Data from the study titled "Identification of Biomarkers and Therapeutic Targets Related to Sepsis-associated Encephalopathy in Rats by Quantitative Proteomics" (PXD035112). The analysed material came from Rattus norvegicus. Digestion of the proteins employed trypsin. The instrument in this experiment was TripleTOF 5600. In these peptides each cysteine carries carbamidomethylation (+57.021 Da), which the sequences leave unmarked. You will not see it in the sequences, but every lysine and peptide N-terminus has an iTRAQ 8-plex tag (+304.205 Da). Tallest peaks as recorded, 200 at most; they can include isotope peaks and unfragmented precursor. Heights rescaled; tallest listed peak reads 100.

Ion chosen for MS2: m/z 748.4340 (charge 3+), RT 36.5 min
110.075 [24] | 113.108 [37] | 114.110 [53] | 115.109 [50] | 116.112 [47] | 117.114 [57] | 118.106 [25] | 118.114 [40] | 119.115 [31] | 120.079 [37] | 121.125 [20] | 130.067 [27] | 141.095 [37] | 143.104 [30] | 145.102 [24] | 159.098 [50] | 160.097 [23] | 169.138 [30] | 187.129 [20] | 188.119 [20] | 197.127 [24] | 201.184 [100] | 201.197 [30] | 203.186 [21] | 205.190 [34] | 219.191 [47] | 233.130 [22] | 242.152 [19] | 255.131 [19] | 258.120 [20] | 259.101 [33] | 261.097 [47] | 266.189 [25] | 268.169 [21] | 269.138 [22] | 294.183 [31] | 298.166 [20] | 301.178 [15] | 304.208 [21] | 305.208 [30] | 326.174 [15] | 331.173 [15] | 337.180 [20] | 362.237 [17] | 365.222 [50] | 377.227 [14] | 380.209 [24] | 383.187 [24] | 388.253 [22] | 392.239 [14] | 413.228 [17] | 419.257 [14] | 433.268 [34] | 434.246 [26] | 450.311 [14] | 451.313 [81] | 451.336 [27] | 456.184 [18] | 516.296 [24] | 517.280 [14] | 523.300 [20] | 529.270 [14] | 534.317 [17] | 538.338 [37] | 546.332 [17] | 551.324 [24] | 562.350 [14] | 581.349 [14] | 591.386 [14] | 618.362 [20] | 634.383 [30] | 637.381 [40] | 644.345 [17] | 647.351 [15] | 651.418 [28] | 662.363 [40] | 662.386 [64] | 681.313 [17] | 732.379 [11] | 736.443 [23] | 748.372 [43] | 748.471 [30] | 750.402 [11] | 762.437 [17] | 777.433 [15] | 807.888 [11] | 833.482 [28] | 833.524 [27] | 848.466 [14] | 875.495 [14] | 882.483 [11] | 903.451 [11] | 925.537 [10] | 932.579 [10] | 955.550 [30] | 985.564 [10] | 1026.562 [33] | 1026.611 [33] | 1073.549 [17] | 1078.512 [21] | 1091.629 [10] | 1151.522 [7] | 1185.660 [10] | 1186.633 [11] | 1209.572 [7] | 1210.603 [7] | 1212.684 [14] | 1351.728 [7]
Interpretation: QTQPPVAWVVPVADK 0.99
Mass error: -5.9 ppm | Intensity explained: 25% | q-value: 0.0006 | Source protein: Epidermal growth factor receptor substrate 15-like 1 (Eps15l1, A0A8I6A726) | Taxon: Rattus norvegicus | Residues whose order the peaks leave open: P4-V6, A7-W8, V10-P11, A13-D14
Peak annotations: reporter ion (113.108); reporter ion (114.110); reporter ion (115.109); reporter ion (116.112); reporter ion (117.114); reporter ion (118.106); reporter ion (118.114); reporter ion (119.115); b1 (433.268); y1 (451.313); b2 (534.317); a3 (634.383); y3 (637.381); b3 (662.386); y4 (736.443); y6 (932.579); b6 (955.550); b8 (1212.684)